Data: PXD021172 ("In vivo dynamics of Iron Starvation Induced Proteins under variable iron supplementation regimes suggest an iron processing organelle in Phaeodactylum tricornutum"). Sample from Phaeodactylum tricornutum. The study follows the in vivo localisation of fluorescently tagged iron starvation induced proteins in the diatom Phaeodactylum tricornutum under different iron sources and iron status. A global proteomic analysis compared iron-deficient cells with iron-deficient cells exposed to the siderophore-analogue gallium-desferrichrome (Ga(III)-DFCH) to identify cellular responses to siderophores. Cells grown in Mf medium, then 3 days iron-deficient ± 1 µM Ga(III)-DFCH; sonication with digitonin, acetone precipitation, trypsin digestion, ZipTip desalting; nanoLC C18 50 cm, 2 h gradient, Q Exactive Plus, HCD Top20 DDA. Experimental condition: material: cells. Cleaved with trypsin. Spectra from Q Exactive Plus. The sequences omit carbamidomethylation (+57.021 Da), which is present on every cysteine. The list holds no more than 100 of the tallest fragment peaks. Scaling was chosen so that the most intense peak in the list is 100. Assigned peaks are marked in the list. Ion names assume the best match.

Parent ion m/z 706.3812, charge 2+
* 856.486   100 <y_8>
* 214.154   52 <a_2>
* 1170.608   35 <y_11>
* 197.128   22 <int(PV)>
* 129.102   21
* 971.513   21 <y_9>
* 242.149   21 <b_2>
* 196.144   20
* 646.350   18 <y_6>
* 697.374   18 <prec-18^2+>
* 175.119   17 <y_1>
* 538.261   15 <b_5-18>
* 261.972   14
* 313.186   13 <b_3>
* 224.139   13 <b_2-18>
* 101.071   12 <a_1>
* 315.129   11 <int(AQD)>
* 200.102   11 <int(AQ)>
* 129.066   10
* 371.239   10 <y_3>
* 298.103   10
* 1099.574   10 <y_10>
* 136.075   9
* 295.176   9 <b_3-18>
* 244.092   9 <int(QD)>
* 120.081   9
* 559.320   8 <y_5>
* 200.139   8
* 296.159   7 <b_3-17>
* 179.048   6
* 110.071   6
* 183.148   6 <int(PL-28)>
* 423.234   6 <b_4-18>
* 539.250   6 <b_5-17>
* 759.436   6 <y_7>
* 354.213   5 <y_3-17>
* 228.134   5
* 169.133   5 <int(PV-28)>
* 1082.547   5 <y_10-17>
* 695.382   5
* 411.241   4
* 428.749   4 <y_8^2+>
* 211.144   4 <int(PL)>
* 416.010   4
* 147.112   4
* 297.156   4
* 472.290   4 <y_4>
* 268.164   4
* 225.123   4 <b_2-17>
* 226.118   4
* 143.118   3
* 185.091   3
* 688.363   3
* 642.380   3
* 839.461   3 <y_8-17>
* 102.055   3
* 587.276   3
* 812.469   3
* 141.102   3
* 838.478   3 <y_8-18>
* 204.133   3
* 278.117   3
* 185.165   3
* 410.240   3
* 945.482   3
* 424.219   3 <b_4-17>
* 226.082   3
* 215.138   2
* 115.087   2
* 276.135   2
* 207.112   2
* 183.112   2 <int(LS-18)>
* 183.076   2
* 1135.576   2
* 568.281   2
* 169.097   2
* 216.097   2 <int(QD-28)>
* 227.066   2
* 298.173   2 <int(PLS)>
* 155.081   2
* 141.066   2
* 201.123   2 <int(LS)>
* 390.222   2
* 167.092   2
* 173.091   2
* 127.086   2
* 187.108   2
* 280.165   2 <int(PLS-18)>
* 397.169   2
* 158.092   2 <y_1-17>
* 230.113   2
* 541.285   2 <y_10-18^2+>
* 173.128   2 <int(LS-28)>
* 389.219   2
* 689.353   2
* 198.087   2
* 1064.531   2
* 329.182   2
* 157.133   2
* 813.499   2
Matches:
1. QIAQDPLSSTPVR: 99%
Calculated mass: 1410.7467 Da; Mass error: +0.8 ppm; Bonds covered: 10 of 12; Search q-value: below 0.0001; Organism: Phaeodactylum tricornutum; Order taken from the database: Q1-I2, P11-V12